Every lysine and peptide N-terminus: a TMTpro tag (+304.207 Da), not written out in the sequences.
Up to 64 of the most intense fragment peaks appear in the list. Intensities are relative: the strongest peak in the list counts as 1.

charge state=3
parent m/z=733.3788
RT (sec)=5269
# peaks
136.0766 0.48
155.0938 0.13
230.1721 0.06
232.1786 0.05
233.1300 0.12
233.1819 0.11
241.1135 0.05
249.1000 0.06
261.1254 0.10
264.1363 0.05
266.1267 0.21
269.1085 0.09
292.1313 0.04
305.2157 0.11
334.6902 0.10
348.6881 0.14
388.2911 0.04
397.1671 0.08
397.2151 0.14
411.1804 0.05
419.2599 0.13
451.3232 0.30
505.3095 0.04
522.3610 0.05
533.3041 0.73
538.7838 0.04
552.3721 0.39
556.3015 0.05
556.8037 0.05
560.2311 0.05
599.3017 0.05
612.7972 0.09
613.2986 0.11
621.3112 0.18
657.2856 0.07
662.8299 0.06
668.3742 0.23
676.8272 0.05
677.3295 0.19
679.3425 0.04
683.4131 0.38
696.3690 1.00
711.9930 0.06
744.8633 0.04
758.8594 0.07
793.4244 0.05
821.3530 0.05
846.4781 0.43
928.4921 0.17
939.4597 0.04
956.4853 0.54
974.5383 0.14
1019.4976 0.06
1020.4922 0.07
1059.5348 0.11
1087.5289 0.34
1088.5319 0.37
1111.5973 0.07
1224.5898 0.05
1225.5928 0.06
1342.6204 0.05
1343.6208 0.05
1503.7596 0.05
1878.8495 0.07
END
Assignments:
136.0766,Imm-Y
233.1300,internal YP-CO
241.1135,internal MH-CO
261.1254,internal YP
264.1363,internal QY-CO
266.1267,internal HQ
269.1085,internal MH
292.1313,internal QY
305.2157,whole tag
397.1671,internal MHQ
419.2599,b1
451.3232,y1
505.3095,a2
533.3041,b2
552.3721,y2
556.3015,y6^2
556.8037,y6^2 iso1
560.2311,internal YMHQ
612.7972,b7^2
613.2986,b7^2 iso1
657.2856,internal PYMHQ
668.3742,a3
676.8272,b8^2
679.3425,b3-NH3
683.4131,y3
696.3690,b3
793.4244,b4
846.4781,y4
928.4921,a5
939.4597,b5-NH3
956.4853,b5
974.5383,y5
1059.5348,a6
1087.5289,b6
1088.5319,b6 iso1
1111.5973,y6
1224.5898,b7
1225.5928,b7 iso1
Sequence: NNYPYMHQYMTK (confidence 0.99)
Mods: only the fixed ones
Calculated monoisotopic mass: 2197.0946 Da
Precursor error: +9.1 ppm
Intensity explained: 79%
Bonds covered: 11 of 11
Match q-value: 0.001
Organism: Mus musculus

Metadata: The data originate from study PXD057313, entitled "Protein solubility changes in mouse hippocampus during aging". The sample was prepared from Mus musculus. Recorded for this sample: run type: fraction series; material: hippocampus; fraction: 13. Protein digestion was performed with trypsin. Measured on Orbitrap Exploris 480 (HCD).